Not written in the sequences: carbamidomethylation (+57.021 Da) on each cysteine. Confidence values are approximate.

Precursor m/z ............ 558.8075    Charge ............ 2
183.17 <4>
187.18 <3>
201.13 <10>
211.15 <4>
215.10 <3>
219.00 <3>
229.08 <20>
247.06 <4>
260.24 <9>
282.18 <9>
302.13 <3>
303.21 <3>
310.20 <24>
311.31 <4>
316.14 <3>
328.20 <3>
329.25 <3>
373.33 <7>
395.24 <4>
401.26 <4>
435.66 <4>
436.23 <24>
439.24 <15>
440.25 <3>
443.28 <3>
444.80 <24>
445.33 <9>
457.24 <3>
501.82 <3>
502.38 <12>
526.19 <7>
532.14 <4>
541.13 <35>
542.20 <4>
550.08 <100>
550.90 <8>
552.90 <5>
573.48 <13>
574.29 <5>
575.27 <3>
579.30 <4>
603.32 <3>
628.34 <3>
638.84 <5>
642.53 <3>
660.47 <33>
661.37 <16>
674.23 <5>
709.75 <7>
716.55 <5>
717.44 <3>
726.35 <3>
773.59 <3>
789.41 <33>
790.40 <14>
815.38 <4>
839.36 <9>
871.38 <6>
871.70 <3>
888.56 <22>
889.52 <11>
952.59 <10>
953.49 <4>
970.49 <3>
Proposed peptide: EVVESAEILK (confidence 99%)
Mass error: -6.2 ppm; Cleavages seen: 8 of 9; Protein match: Uncharacterized protein (AB1Y20_009984, A0AB34K6Y4); Species: Prymnesium parvum; Measured neutral mass: 1115.600 Da
Marked peaks: 260.24 -> y2; 373.33 -> y3; 502.38 -> y4; 573.48 -> y5; 660.47 -> y6; 789.41 -> y7; 395.24 -> y7++; 888.56 -> y8; 444.80 -> y8++; 229.08 -> b2; 328.20 -> b3; 457.24 -> b4; 970.49 -> b9; 211.15 -> b2-H2O; 310.20 -> b3-H2O; 439.24 -> b4-H2O; 726.35 -> b7-H2O; 839.36 -> b8-H2O; 952.59 -> b9-H2O; 201.13 -> a2; 550.08 -> precursor-H2O++; 574.29 -> y5 isotope; 661.37 -> y6 isotope; 790.40 -> y7 isotope; 889.52 -> y8 isotope; 953.49 -> b9-H2O isotope

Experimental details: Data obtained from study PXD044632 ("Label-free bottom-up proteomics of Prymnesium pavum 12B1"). Taxon: Prymnesium parvum. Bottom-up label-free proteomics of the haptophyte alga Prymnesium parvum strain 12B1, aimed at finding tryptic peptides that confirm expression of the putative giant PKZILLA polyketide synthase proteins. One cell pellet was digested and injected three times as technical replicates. Recorded for this sample: strain: 12B1; material: lyophilized cell pellet; extract: tryptic peptides (urea/SDS lysate). Protease used: trypsin. Fragmentation: CID; instrument: Orbitrap Fusion. MS2 resolution: low (0.5 m/z tolerance).